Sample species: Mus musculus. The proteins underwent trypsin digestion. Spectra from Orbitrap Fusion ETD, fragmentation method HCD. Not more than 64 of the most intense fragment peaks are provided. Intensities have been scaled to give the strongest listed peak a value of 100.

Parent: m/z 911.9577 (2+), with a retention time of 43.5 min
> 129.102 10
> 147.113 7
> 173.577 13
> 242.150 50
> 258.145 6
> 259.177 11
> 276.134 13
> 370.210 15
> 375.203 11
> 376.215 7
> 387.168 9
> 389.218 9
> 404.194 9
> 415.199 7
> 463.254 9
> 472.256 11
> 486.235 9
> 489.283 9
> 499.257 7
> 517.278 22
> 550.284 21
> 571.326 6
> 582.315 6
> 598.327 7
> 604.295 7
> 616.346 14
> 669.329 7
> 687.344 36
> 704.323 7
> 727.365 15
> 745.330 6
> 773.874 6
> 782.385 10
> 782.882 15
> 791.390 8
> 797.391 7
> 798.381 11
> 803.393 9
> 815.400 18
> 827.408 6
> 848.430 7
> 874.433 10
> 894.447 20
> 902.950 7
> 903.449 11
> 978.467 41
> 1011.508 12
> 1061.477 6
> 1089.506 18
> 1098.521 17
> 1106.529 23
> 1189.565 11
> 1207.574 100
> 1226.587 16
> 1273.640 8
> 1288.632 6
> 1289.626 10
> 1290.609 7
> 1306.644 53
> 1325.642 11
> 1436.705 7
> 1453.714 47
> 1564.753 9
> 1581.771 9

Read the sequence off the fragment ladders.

The neutral mass of the precursor (m/z 911.9577, 2+) is 1821.901 Da.

Take water plus a proton (19.018) as the start and read the y series from the C-terminus:
y1 147.113: +128.095 = K
y3 376.215: +229.102 = a gap that fits Q + T (order open)
y4 463.254: +87.039 = S
y5 550.284: +87.030 = S
y6 687.344: +137.060 = H
y7 815.400: +128.056 = Q
y8 978.467: +163.067 = Y
y9 1106.529: +128.062 = Q
y10 1207.574: +101.045 = T
y11 1306.644: +99.070 = V
y12 1453.714: +147.070 = F
y13 1581.771: +128.057 = Q
MH+ minus the last y ion: 241.14 = a gap that fits L/I + Q (order open)

With a proton (1.007) as the starting point, the b ladder from the N-terminus reads:
b ion 242.150: +241.143 = a gap that fits L/I + Q (order open)
b ion 370.210: +128.060 = Q
b ion 517.278: +147.068 = F
b ion 616.346: +99.068 = V
b ion 1273.640: +657.294 = a gap (residues unknown)

That gives [gap 241.143]QFVTQYQHSS[gap 229.102]K; these steps do not settle the rest.

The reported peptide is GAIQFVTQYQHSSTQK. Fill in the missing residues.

Gap 241.143 -> GAI (241.143)
Gap 229.102 -> TQ (229.106)
Calculated mass 1821.901 Da; observed 1821.901 Da.

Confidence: confident
Marked peaks: 129.102: y1-H2O, 147.113: y1, 242.150: b3, 258.145: y2-NH3, 276.134: int QF, 370.210: b4, 375.203: int QFV, 376.215: y3, 389.218: int IQF, 463.254: y4, 489.283: a5, 517.278: b5, 550.284: y5, 604.295: y10^2+, 616.346: b6, 669.329: y6-H2O, 687.344: y6, 727.365: y12^2+, 782.385: y13-H2O^2+, 782.882: y13-NH3^2+, 791.390: y13^2+, 797.391: y7-H2O, 798.381: y7-NH3, 815.400: y7, 902.950: p-H2O^2+, 903.449: p-NH3^2+, 978.467: y8, 1089.506: y9-NH3, 1106.529: y9, 1189.565: y10-H2O, 1207.574: y10, 1273.640: b11, 1288.632: y11-H2O, 1289.626: y11-NH3, 1306.644: y11, 1453.714: y12, 1564.753: y13-NH3, 1581.771: y13